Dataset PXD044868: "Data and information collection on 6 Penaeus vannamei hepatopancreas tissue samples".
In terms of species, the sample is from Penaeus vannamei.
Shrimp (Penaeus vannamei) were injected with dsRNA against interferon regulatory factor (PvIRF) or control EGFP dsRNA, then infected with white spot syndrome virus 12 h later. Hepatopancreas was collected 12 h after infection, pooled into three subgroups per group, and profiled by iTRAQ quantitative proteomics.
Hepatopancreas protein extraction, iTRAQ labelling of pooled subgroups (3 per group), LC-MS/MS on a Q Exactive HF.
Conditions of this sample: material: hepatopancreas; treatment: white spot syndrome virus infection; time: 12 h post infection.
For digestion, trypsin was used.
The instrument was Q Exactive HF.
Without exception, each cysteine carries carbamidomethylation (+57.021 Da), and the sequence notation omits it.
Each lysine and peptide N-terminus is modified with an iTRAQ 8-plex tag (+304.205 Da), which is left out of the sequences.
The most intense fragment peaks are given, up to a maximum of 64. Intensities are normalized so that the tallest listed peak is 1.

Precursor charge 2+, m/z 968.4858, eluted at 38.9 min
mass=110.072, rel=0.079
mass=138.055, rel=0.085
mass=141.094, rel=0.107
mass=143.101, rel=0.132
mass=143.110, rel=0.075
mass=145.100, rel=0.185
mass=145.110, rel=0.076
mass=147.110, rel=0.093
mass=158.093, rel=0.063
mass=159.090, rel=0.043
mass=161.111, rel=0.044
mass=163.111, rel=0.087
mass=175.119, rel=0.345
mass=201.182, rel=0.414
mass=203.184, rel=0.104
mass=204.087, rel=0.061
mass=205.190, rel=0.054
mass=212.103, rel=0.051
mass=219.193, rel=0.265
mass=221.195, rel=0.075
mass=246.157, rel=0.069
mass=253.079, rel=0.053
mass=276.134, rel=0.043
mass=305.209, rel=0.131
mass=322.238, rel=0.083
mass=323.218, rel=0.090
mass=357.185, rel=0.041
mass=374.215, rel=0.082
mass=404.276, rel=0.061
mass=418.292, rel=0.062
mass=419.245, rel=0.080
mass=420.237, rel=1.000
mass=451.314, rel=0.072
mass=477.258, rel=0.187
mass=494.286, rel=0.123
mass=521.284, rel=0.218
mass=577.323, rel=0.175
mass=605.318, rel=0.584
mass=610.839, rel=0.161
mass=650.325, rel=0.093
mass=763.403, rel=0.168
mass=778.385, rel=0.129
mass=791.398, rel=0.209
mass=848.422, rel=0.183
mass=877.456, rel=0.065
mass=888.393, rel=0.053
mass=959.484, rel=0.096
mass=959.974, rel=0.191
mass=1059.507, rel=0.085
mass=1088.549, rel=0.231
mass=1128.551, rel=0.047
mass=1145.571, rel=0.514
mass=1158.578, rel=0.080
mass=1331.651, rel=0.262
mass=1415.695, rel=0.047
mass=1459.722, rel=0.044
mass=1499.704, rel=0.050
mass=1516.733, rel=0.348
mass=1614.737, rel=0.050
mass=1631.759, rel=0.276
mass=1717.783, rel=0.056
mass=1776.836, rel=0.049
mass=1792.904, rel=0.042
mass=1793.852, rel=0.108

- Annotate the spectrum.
  158.09 y1-NH3 | 159.09 imm W | 175.12 y1 | 212.10 int PN | 246.16 y2 | 276.13 int FQ | 357.19 y3-NH3 | 374.22 y3 | 420.24 b1 | 477.26 b2 | 521.28 y4 | 577.32 a3 | 605.32 b3 | 650.33 y5 | 763.40 a4 | 778.39 y6 | 791.40 b4 | 848.42 b5 | 877.46 y7 | 959.48 parent-H2O^2+ | 959.97 parent-NH3^2+ | 1059.51 b7 | 1088.55 y9 | 1128.55 y10-NH3 | 1145.57 y10 | 1158.58 b8 | 1331.65 y11 | 1415.70 b10 | 1459.72 y12 | 1499.70 y13-NH3 | 1516.73 y13

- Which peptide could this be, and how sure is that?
  DGQWGPNVQEFQAR [very strong, 99%]

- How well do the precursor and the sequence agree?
  With a calculated m/z of 968.4844, the error comes to +1.5 ppm.

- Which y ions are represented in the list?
  y1, y2, y3, y4, y5, y6, y7, y9, y10, y11, y12 and y13.

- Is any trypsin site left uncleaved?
  No.

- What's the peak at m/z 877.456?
  You are looking at y7 at m/z 877.456, which corresponds to the last 7 residues (VQEFQAR), charge 1+.